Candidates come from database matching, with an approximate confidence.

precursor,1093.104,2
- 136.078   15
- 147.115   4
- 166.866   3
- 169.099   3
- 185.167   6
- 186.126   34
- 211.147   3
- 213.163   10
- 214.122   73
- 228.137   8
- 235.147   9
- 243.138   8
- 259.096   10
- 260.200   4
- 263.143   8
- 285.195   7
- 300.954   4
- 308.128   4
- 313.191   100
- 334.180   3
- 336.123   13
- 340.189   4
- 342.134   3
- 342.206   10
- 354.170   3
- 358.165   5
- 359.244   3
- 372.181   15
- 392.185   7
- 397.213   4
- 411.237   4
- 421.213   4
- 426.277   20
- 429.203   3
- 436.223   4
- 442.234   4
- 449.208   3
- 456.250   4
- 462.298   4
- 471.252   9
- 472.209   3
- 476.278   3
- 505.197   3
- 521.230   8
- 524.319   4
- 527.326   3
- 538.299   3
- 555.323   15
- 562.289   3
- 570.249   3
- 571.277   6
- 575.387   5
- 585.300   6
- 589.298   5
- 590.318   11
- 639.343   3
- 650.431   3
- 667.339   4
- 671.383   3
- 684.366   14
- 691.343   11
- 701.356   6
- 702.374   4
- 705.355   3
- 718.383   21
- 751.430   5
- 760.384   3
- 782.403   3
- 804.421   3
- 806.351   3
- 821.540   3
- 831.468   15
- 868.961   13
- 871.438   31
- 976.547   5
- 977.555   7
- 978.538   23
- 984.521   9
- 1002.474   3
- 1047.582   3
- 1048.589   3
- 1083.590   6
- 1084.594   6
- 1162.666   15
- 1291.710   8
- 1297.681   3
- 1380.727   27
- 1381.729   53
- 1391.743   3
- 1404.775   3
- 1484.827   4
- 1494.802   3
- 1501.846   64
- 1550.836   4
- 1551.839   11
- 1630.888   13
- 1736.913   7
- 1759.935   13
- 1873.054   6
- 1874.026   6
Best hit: NVVIEEPLEALFIQNSEIK
Estimated probability: 0.99
Explained intensity: 58%
Bonds covered: 14 of 18
Protein match: Fe-S cluster assembly protein SufD (sufD, A0A5F0MEG0)
Position in protein: 156-174
Protein's organism: Carnobacterium divergens
Precursor neutral mass: 2184.193 Da
What each peak is:
147.115,y1
185.167,VI-CO internal
186.126,a2
211.147,PL internal
213.163,VI internal
214.122,b2
243.138,IE internal
259.096,EE internal
260.200,y2
285.195,a3
313.191,b3
340.189,EPL internal
342.206,VIE internal
354.170,IEE-H2O internal
372.181,IEE internal
426.277,b4
471.252,VIEE internal
476.278,y4
527.326,a5
538.299,b5-NH3
555.323,b5
590.318,y5
667.339,b6-NH3
671.383,PLEALF internal
684.366,b6
701.356,y6-NH3
718.383,y6
751.430,y13++
831.468,y7
978.538,y8
1084.594,precursor-NH3++
1162.666,y10
1291.710,y11
1484.827,y13-NH3
1501.846,y13
1630.888,y14
1759.935,y15

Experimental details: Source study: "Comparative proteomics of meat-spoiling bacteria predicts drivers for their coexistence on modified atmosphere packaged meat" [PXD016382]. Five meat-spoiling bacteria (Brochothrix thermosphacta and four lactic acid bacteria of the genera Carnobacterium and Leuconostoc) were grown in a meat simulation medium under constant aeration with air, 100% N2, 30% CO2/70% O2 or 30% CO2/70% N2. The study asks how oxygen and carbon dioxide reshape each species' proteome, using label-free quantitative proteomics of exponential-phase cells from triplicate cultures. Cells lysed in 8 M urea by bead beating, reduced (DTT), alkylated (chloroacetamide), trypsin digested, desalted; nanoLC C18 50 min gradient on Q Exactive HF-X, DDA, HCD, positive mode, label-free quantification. Conditions of this sample: material: bacterial cells; medium: meat simulation medium; time: exponential growth phase. The digest was prepared with trypsin. The instrument was Q Exactive HF-X, and the fragmentation method was HCD.